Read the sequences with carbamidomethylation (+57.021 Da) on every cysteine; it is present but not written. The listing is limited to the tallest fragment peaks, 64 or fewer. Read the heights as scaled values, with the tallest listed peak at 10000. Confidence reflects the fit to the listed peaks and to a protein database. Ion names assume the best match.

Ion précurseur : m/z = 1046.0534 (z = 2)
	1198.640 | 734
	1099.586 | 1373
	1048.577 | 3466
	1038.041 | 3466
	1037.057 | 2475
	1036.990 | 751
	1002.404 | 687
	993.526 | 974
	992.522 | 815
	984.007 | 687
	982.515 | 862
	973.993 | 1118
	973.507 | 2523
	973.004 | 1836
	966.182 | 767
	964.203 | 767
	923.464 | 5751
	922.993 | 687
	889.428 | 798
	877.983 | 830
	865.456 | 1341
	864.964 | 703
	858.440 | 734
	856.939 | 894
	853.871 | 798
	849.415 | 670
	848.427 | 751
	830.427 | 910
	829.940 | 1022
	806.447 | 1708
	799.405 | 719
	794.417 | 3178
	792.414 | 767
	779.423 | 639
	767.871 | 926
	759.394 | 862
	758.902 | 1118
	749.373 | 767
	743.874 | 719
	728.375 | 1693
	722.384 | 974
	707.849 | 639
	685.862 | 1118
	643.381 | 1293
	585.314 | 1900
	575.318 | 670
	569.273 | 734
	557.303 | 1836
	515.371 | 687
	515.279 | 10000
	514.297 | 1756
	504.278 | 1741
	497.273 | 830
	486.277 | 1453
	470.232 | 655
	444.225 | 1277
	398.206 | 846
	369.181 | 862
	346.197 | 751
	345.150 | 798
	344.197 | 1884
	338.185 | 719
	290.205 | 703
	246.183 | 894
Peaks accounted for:
  246.183 y2+
  515.279 y5+
  643.381 y6+
  806.447 y7+
  1099.586 y10+
  1198.640 y11+
  758.902 y14++
  794.417 y15++
  829.940 y16++
  865.456 y17++
  504.278 b5+
  575.318 b6+
  722.384 b7+
  779.423 b8+
  992.522 b10+
  923.464 b18++
  973.004 b19++
  344.197 b3-H2O+
  486.277 b5-H2O+
  557.303 b6-H2O+
  856.939 b17-H2O++
  1037.057 prec-H2O++
  398.206 internal-KPGN[Deamidated]
  973.507 b19++ M+1
  993.526 b10+ M+1
First choice: FTIAAAFGNVHGVYKPGN[Deamidated]VK 0.95
Molecular formula: C98H147N25O26; Explained intensity: 55%; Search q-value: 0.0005

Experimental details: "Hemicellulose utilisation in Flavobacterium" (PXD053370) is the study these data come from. The biological source of the sample is Flavobacterium sp. F52. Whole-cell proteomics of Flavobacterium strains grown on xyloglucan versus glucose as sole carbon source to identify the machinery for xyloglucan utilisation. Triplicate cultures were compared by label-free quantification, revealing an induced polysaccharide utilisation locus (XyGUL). Cultures harvested at mid-late growth, lysed by boiling in LDS buffer, single SDS-PAGE gel band excised, reduced/alkylated, trypsin digested; nanoLC-ESI-MS/MS on Orbitrap Fusion, 60 min gradient, 25 cm column; MaxQuant LFQ. Recorded for this sample: material: whole cells; medium: minimal A medium with glucose. Peptides were generated by digestion with trypsin. Instrument | Orbitrap Fusion.